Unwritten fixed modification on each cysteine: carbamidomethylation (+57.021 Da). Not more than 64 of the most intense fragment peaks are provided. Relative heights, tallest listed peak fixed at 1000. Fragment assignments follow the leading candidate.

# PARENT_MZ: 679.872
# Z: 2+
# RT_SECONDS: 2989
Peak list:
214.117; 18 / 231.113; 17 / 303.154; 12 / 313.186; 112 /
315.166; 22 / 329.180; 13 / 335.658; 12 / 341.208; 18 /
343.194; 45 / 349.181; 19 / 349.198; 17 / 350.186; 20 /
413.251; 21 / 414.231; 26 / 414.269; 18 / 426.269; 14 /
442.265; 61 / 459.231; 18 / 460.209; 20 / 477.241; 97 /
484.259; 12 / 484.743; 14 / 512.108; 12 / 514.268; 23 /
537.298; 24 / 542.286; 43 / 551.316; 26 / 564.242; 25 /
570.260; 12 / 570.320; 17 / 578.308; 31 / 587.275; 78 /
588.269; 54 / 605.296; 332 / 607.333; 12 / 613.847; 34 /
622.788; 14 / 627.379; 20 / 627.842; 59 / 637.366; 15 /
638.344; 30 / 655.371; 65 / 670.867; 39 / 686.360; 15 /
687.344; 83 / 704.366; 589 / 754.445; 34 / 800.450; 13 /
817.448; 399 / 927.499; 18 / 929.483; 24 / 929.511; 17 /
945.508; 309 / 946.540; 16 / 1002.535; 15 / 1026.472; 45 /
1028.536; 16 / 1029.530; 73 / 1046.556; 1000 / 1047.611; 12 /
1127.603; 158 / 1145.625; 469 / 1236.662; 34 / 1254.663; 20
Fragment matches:
b2: 214.117
b3: 313.186
internal VTQ: 329.180
internal TQL: 343.194
y3: 349.181
b4: 414.231
internal VTQL: 442.265
y4-H2O: 459.231
y4-NH3: 460.209
y4: 477.241
b5: 542.286
y5-NH3: 588.269
y5: 605.296
y11-H2O++: 613.847
a6: 627.379
b6-H2O: 637.366
b6-NH3: 638.344
b6: 655.371
p-H2O++: 670.867
y6-H2O: 686.360
y6-NH3: 687.344
y6: 704.366
b7: 754.445
y7: 817.448
y8-H2O: 927.499
y8: 945.508
y9-H2O: 1028.536
y9-NH3: 1029.530
y9: 1046.556
y10-H2O: 1127.603
y10: 1145.625
Candidate peptides:
* NVVTQLVQQSSR: 0.99
Mods: none; Theoretical neutral mass: 1357.7314 Da; Intensity explained: 85%; Observed mass: 1357.729 Da; Order not fixed by the main ion series: N1-V2, S10-R12

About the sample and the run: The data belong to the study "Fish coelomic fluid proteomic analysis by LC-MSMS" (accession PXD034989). The peptides come from proteins digested with trypsin. Acquisition was done on timsTOF Pro.